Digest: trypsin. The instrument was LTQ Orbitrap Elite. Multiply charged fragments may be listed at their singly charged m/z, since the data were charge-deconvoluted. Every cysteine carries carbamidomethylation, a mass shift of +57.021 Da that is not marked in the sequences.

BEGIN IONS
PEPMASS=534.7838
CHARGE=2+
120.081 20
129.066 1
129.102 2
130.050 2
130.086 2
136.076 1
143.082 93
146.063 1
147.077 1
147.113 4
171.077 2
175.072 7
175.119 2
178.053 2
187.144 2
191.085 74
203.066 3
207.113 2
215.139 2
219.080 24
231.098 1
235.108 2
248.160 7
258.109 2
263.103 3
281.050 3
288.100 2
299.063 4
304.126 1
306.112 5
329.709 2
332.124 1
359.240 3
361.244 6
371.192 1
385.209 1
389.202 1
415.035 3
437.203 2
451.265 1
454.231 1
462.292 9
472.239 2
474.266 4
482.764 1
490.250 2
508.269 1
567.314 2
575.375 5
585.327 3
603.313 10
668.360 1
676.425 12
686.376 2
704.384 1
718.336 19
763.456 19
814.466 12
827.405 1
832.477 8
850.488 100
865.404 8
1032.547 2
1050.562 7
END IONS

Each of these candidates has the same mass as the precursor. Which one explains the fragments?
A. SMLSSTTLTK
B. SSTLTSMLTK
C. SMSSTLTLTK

Option C: SMSSTLTLTK. Per candidate, the matched b and y ions number 6 for A, 6 for B and 10 for C.

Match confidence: 99%
Ions assigned: y1-H2O at 129.102, y1-NH3 at 130.086, SS-CO internal at 147.077, y1 at 147.113, SS internal at 175.072, TL-CO internal at 187.144, a2 at 191.085, TL internal at 215.139, b2 at 219.080, y2 at 248.160, b3-H2O at 288.100, b3 at 306.112, y6-H2O++ at 329.709, y3 at 361.244, SSTL internal at 389.202, y4 at 462.292, y5 at 575.375, y6 at 676.425, y7 at 763.456, y8-H2O at 832.477, y8 at 850.488